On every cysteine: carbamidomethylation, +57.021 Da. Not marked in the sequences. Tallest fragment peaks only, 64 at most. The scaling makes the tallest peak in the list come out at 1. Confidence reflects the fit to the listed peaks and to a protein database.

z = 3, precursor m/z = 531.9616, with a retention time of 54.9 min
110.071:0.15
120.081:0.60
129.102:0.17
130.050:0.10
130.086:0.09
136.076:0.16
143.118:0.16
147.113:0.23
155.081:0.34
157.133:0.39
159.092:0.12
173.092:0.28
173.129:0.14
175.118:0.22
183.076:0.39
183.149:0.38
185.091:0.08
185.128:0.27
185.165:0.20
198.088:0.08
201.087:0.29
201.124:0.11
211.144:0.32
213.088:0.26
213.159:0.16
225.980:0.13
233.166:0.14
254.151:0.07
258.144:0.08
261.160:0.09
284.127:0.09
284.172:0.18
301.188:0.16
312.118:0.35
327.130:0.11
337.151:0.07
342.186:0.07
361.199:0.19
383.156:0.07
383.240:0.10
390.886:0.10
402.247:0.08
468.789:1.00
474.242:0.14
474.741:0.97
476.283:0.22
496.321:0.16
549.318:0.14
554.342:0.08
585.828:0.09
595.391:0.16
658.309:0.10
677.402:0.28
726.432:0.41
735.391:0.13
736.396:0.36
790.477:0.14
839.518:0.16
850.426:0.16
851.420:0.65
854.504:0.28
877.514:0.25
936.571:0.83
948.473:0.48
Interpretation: EAEASGLPLMVIVHK
Estimated probability: 0.99
Competing matches: none close
Mods: none
Calculated monoisotopic mass: 1592.8596 Da
Error: +2.1 ppm
Share of listed intensity explained: 36%
Bond coverage: 9 of 14
Source protein: Thioredoxin domain-containing protein 12 (TXNDC12, A0A2U9BIY5)
Position in protein: 50-64
Observed mass: 1592.863 Da
Labelled peaks:
110.071:0.15 [immonium H]
120.081:0.60 [?]
129.102:0.17 [y1-H2O]
130.050:0.10 [?]
130.086:0.09 [y1-NH3]
136.076:0.16 [?]
143.118:0.16 [?]
147.113:0.23 [y1]
155.081:0.34 [?]
157.133:0.39 [?]
159.092:0.12 [?]
173.092:0.28 [a2]
173.129:0.14 [?]
175.118:0.22 [?]
183.076:0.39 [b2-H2O]
183.149:0.38 [?]
185.091:0.08 [?]
185.128:0.27 [?]
185.165:0.20 [?]
198.088:0.08 [?]
201.087:0.29 [b2]
201.124:0.11 [?]
211.144:0.32 [?]
213.088:0.26 [?]
213.159:0.16 [?]
225.980:0.13 [?]
233.166:0.14 [?]
254.151:0.07 [?]
258.144:0.08 [internal SGL]
261.160:0.09 [?]
284.127:0.09 [?]
284.172:0.18 [y2]
301.188:0.16 [?]
312.118:0.35 [b3-H2O]
327.130:0.11 [?]
337.151:0.07 [?]
342.186:0.07 [internal PLM]
361.199:0.19 [?]
383.156:0.07 [b4-H2O]
383.240:0.10 [y3]
390.886:0.10 [?]
402.247:0.08 [?]
468.789:1.00 [y8^2]
474.242:0.14 [?]
474.741:0.97 [?]
476.283:0.22 [?]
496.321:0.16 [y4]
549.318:0.14 [?]
554.342:0.08 [?]
585.828:0.09 [?]
595.391:0.16 [y5]
658.309:0.10 [b7]
677.402:0.28 [?]
726.432:0.41 [y6]
735.391:0.13 [?]
736.396:0.36 [?]
790.477:0.14 [?]
839.518:0.16 [y7]
850.426:0.16 [b9-H2O]
851.420:0.65 [?]
854.504:0.28 [?]
877.514:0.25 [?]
936.571:0.83 [y8]
948.473:0.48 [?]

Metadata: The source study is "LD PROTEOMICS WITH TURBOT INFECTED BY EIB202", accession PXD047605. Taxonomy: Scophthalmus maximus. Conditions of this sample: material: liver lipid droplets; time: 48 hours post-injection; treatment: PBS injection (control). Cleavage enzyme: trypsin. Instrument = Q Exactive HF; fragmentation = HCD.